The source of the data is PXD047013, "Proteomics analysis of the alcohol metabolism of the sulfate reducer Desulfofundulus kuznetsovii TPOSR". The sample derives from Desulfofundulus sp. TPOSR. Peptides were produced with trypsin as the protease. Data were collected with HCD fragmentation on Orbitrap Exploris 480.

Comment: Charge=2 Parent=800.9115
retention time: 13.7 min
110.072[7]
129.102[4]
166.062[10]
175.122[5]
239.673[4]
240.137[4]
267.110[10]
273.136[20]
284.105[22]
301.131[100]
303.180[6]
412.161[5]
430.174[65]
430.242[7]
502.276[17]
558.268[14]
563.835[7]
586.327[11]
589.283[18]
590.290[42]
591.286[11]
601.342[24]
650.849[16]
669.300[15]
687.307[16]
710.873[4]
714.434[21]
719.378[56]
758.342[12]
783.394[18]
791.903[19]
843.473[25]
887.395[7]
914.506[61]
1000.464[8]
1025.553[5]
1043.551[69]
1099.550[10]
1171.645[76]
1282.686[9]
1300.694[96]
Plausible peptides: {"YHEKEAEIVAQAGR": "99%"}
Theoretical neutral mass: 1599.8005 Da
Mass error: +4.9 ppm
Explained intensity: 85%
Measured neutral mass: 1599.808 Da
Interpreted peaks:
- 110.072: imm. H
- 175.122: y1+
- 267.110: int HE
- 273.136: a2+
- 301.131: b2+
- 303.180: y3+
- 412.161: b3-H2O+
- 430.174: b3+
- 502.276: y5+
- 558.268: b4+
- 586.327: y11++
- 601.342: y6+
- 650.849: y12++
- 669.300: b5-H2O+
- 687.307: b5+
- 710.873: y13-NH3++
- 714.434: y7+
- 719.378: y13++
- 758.342: b6+
- 791.903: precursor-H2O++
- 843.473: y8+
- 887.395: b7+
- 914.506: y9+
- 1000.464: b8+
- 1025.553: y10-H2O+
- 1043.551: y10+
- 1099.550: b9+
- 1171.645: y11+
- 1282.686: y12-H2O+
- 1300.694: y12+